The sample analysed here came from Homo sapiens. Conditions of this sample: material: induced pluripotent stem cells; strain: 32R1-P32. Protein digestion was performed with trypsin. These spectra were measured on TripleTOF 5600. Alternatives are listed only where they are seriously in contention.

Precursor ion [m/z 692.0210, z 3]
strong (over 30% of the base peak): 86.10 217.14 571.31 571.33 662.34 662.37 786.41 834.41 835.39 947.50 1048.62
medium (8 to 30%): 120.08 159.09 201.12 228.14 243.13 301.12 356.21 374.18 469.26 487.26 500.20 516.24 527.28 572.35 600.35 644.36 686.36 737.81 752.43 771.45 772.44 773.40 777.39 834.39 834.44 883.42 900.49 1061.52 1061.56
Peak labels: 662.37: y6; 777.39: y7 +D; 834.41: y8 +G; 947.50: y9 +L; 1061.52: y10 +N; 374.18: b3 +MIE; 487.26: b4 +L; 600.35: b5 +L; 786.41: b7 +AD; 644.36: y6-H2O; 469.26: b4-H2O; 883.42: b8-NH3; 217.14: a2; 572.35: a5; 686.36: precursor-NH3+++; 86.10: L/I immonium
Top hit: MIELLADNINLGDPSSMLK 0.90
Modifications: none; Monoisotopic mass: 2073.0486 Da; Precursor error: -3.6 ppm; Share of listed intensity explained: 45%; Backbone bonds with an ion: 9 of 18; Protein: HEAT repeat-containing protein 1 (HEATR1, Q9H583); Position in protein: 664-682; Species: Homo sapiens; Measured neutral mass: 2073.041 Da; Residues the ladder does not order: M1-E3, A6-D7, N8-I9, P14-K19